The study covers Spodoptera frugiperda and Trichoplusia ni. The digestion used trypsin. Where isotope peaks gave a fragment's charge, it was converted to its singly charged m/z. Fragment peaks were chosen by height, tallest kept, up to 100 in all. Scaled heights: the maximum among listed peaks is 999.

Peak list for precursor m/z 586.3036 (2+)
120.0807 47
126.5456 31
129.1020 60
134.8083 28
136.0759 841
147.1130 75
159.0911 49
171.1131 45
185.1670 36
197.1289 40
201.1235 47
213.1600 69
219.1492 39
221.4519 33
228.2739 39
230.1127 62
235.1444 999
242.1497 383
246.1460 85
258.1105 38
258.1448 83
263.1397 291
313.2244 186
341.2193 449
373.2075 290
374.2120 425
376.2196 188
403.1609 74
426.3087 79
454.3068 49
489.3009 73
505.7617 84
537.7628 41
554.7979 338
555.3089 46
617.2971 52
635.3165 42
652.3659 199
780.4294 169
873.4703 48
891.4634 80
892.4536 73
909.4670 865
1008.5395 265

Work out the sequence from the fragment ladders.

Precursor at m/z 586.3036 and 2+, hence neutral mass 1170.593 Da.

Here is the y series, read from the C-terminus and starting from water plus a proton (19.018):
y1 147.1130: +128.0952 = K
y3 376.2196: +229.1066 = maybe Q + T; order not shown
y4 489.3009: +113.0813 = L/I
y5 652.3659: +163.0650 = Y
y6 780.4294: +128.0635 = Q
y7 909.4670: +129.0376 = E
y8 1008.5395: +99.0725 = V
Final y -> MH+: 163.06 = Y

Partial sequence: YVEQYL(229.1066 Da)K. Leu and Ile weigh the same, so both are written L.

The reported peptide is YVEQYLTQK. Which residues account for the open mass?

The gap of 229.1066 is TQ, calculated 229.106.
Whole peptide: calculated 1170.592 Da, measured 1170.593.

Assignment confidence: 99%
Matched peaks: 129.1020: y1-H2O | 136.0759: Imm-Y | 147.1130: y1 | 230.1127: internal TQ | 235.1444: a2 | 258.1105: internal EQ | 258.1448: y2-NH3 | 263.1397: b2 | 376.2196: y3 | 489.3009: y4 | 652.3659: y5 | 780.4294: y6 | 891.4634: y7-H2O | 892.4536: y7-NH3 | 909.4670: y7 | 1008.5395: y8